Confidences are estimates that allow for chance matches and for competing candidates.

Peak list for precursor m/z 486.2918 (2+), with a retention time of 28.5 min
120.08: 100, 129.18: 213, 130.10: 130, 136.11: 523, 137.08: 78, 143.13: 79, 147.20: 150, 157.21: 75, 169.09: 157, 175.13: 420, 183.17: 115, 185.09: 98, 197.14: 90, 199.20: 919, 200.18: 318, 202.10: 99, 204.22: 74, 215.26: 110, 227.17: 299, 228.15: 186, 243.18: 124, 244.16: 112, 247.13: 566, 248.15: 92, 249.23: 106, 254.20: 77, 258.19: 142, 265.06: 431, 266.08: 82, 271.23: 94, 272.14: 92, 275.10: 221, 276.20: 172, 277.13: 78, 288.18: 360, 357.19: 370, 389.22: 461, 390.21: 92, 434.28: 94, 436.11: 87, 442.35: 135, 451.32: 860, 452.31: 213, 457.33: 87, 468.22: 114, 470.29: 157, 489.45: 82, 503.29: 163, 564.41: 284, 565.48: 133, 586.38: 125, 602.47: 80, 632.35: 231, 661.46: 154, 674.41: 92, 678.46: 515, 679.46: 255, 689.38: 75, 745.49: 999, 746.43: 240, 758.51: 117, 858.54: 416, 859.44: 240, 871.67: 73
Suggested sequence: ILLENIEK, 0.99
PTMs: none | Chemical formula: C44H78N10O14 | Calculated mass: 970.5699 Da | Matched intensity: 45% | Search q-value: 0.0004 | Protein: Flagellar motor switch protein FliG (fliG, P57176) | Location: 249-256 | Order not fixed by the main ion series: none
Interpreted peaks: 129.18 y1-H2O; 147.20 y1; 199.20 a2; 227.17 b2; 258.19 y2-H2O; 276.20 y2; 389.22 y3; 390.21 y3 isotope; 451.32 b4-H2O; 452.31 b4-H2O isotope; 503.29 y4; 632.35 y5; 678.46 b6-H2O; 745.49 y6; 746.43 y6 isotope; 858.54 y7; 859.44 y7 isotope

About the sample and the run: Source species: Buchnera aphidicola str. APS (Acyrthosiphon pisum). The sample: strain: APS (symbiont of Acyrthosiphon pisum); material: Buchnera cells isolated from pea aphids; host: Acyrthosiphon pisum line LSR1, 4th instar. Proteolysis was carried out with trypsin. Mass spectrometer used: Orbitrap Fusion. Fragments were measured at unit resolution, so match them within 0.5 m/z.